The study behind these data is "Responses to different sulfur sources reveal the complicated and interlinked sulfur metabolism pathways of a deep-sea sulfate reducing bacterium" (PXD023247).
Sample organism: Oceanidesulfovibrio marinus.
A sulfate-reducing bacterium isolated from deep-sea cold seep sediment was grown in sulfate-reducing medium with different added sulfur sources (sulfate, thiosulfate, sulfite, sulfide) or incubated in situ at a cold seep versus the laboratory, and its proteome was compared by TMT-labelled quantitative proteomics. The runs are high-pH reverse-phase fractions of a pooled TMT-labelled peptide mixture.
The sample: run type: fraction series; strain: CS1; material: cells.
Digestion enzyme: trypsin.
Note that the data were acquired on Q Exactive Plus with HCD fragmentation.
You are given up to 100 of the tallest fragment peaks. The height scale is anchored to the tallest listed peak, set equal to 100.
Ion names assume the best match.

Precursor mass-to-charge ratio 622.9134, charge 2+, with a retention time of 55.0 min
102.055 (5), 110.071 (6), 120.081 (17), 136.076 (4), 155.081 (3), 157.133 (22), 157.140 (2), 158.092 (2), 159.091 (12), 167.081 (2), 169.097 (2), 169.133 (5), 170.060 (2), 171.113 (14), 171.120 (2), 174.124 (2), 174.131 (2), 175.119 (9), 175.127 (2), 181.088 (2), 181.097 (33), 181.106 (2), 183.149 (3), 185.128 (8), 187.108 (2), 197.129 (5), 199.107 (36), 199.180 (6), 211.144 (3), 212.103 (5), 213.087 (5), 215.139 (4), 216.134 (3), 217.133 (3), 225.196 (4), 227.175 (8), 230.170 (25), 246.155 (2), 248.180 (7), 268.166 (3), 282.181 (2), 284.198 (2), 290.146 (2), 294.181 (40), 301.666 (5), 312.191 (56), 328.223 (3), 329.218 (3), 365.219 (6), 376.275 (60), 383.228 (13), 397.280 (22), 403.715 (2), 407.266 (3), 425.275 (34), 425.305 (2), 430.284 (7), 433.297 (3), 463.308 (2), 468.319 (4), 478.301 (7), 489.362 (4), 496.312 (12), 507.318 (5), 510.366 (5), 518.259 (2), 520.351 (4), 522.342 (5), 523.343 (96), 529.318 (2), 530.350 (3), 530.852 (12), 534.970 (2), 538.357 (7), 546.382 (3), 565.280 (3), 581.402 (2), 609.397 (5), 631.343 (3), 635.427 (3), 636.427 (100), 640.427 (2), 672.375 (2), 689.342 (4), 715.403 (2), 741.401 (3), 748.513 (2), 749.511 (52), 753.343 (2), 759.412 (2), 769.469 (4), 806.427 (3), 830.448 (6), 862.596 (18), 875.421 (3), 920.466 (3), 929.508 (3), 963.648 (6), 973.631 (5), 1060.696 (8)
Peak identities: 120.081 [imm. F], 157.133 [a2], 171.113 [int. PT-CO], 181.097 [int. PT-H2O], 183.149 [int. IP-CO], 185.128 [b2], 197.129 [int. TL-H2O], 199.107 [int. PT], 199.180 [int. LI-CO], 211.144 [int. IP], 215.139 [int. TL], 227.175 [int. LI], 230.170 [tag ion], 282.181 [b3], 294.181 [int. IPT-H2O], 312.191 [int. IPT], 328.223 [int. TLI], 365.219 [b4-H2O], 376.275 [y1], 383.228 [b4], 425.275 [int. IPTL], 468.319 [a5], 478.301 [b5-H2O], 496.312 [b5], 522.342 [y7-NH3++], 523.343 [y2], 530.852 [y7++], 538.357 [int. PTLIL], 581.402 [a6], 609.397 [b6], 636.427 [y3], 749.511 [y4], 862.596 [y5], 963.648 [y6], 1060.696 [y7]
Proposed sequence: AIPTLILFK[TMT6plex] (99%)
Theoretical neutral mass: 1243.8107 Da
Precursor error: +1.3 ppm
Explained intensity: 75%
Bond coverage: 7 of 8
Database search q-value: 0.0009
Observed mass: 1243.812 Da
Residues the ladder does not order: A1-I2